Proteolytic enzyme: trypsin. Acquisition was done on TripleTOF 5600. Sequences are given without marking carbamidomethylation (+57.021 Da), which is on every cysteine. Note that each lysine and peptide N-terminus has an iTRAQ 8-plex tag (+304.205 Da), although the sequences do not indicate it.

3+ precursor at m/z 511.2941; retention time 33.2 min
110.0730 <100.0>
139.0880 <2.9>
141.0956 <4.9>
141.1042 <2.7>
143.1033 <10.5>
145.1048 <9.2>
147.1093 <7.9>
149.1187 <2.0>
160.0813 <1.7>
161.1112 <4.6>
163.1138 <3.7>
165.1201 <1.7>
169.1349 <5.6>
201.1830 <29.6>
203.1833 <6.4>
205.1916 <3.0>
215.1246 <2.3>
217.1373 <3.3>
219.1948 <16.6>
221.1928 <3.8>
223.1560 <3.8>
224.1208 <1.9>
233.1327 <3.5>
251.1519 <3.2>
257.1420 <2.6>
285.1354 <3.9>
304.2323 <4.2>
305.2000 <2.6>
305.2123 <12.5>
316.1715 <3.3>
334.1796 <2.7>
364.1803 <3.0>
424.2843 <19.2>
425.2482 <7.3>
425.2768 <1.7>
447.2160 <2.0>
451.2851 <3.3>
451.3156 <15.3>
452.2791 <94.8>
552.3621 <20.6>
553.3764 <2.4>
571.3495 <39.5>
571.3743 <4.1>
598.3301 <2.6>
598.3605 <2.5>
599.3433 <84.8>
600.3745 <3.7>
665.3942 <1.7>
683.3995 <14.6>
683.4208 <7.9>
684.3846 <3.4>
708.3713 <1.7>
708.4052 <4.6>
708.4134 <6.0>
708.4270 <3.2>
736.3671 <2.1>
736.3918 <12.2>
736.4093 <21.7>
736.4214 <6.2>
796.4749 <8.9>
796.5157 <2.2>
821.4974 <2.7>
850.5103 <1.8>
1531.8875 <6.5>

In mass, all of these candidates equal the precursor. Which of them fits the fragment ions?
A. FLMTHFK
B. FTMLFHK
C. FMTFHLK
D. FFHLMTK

D
Matched b and y ions by option: 2 for A, 2 for B, 2 for C and 8 for D.

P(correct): 0.99
Peaks accounted for: 451.3156 -> y1, 552.3621 -> y2, 683.3995 -> y3, 796.4749 -> y4, 452.2791 -> b1, 599.3433 -> b2, 736.4093 -> b3, 425.2482 -> b4(2+), 665.3942 -> y3-18, 424.2843 -> a1, 571.3495 -> a2, 708.4134 -> a3, 1531.8875 -> precursor, 285.1354 -> int. FH, 110.0730 -> H immonium, 305.2123 -> intact tag